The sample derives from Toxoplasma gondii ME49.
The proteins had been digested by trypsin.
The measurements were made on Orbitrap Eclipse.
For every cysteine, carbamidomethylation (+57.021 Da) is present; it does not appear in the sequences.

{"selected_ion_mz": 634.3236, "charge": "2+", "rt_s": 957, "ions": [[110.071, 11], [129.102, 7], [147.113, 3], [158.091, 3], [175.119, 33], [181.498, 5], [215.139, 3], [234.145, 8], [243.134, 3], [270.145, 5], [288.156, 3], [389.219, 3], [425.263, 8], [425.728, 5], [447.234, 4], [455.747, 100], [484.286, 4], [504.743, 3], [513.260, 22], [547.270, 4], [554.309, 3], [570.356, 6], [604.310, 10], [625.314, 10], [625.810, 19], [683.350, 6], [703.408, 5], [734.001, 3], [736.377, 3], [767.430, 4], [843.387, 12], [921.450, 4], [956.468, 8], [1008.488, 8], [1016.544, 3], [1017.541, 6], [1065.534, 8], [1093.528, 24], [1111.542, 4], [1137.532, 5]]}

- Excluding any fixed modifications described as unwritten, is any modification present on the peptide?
  No reportable modification.

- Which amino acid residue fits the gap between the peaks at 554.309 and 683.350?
  The interval measures 129.041 and matches glutamate (E), residue mass 129.043.

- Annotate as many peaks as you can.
  175.12	y1
425.26	y3
554.31	y4
683.35	y5
455.75	y7^2
513.26	y8^2
243.13	b2
843.39	b7
956.47	b8
1093.53	b9
547.27	b9^2
158.09	y1-NH3
447.23	y7-NH3^2
1008.49	y8-NH3
504.74	y8-NH3^2
1137.53	y9-NH3
215.14	a2
1065.53	a9
625.31	prec-H2O^2
625.81	prec-NH3^2
110.07	imm(H)

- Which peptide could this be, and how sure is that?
  IEDAREELHR
Certainty: high
Other candidates: none